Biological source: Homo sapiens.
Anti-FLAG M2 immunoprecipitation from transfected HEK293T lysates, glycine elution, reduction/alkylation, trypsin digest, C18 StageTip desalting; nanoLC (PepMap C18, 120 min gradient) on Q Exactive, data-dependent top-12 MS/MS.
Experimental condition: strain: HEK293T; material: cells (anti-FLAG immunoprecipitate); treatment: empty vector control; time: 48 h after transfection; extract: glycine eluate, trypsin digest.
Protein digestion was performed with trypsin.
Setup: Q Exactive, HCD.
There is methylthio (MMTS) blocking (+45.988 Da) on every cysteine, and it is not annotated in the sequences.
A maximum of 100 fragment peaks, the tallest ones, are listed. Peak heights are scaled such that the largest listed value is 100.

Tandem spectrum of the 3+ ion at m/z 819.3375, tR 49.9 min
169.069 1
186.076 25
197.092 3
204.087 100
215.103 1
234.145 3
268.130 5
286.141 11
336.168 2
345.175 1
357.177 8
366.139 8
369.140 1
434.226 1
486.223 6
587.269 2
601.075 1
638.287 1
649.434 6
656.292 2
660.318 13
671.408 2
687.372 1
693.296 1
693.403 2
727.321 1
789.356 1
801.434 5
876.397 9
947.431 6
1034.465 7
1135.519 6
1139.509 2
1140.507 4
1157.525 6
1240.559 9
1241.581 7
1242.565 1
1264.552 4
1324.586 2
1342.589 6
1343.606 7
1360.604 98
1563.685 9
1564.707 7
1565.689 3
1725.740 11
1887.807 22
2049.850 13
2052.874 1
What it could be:
  M[Oxidation]ATAAETSASEPEAESK and O-linked sugar of composition HexNAc2Hex2 (+730.264 Da), position not fixed by the fragments - good, 90%
Assignments: 186.076: HexNAc-H2O, 204.087: HexNAc, 234.145: y2, 345.175: y3-H2O, 366.139: HexHexNAc, 434.226: y4, 660.318: y6, 789.356: y7, 876.397: y8, 947.431: y9, 1034.465: y10, 1135.519: y11, 1264.552: y12, 1725.740: Y0